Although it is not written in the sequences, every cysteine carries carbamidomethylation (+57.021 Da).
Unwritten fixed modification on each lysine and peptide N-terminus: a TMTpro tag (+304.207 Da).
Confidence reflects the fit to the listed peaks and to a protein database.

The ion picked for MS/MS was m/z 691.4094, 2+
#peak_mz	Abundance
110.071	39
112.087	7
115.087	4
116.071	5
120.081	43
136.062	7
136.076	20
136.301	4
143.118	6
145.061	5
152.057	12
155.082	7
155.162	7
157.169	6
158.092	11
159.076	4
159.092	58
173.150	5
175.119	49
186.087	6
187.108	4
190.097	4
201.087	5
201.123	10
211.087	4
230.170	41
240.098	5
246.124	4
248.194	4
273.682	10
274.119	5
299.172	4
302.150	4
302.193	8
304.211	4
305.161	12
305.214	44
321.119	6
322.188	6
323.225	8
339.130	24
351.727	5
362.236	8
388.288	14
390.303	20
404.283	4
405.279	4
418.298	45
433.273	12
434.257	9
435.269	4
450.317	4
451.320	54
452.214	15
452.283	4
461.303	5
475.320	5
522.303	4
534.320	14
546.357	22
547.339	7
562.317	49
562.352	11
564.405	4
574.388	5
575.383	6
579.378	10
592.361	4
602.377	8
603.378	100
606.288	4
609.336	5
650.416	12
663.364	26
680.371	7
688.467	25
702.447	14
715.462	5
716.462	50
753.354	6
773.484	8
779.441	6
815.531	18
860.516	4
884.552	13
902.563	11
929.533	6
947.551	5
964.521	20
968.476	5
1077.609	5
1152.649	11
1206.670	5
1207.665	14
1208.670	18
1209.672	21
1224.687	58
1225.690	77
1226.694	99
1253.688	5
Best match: LGQVASSLFR
Chance of being right: 0.99
Formula: C56[13C]7H105N15[15N]2O17
Share of listed intensity explained: 28%
Bond coverage: 9 of 9
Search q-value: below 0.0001
Protein: RNA-binding protein 34 (RBM34, P42696)
Location: 35-44
Precursor neutral mass: 1380.804 Da
Order not shown by the fragments: none
Matched peaks:
112.087 imm(R-NH3)
120.081 imm(F)
158.092 y1-NH3
175.119 y1
299.172 int(QVA)
305.161 y2-NH3
305.214 cleaved tag
322.188 y2
390.303 a1
418.298 b1
435.269 y3
475.320 b2
522.303 y4
575.383 a3
603.378 b3
609.336 y5
680.371 y6
702.447 b4
773.484 b5
779.441 y7
860.516 b6
929.533 b7-H2O
947.551 b7
964.521 y9

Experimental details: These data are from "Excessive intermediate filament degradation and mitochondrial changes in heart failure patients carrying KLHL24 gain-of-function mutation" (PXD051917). The analysed material came from Homo sapiens. The study asks how a gain-of-function mutation in the ubiquitin ligase adaptor KLHL24 causes heart failure. It compares patient-derived induced pluripotent stem cell cardiomyocytes carrying the mutation with gene-repaired isogenic controls by TMT proteomics, and patient left ventricle tissue with control tissue by label-free proteomics. The protease here was trypsin. Acquired on Orbitrap Exploris 480 with HCD.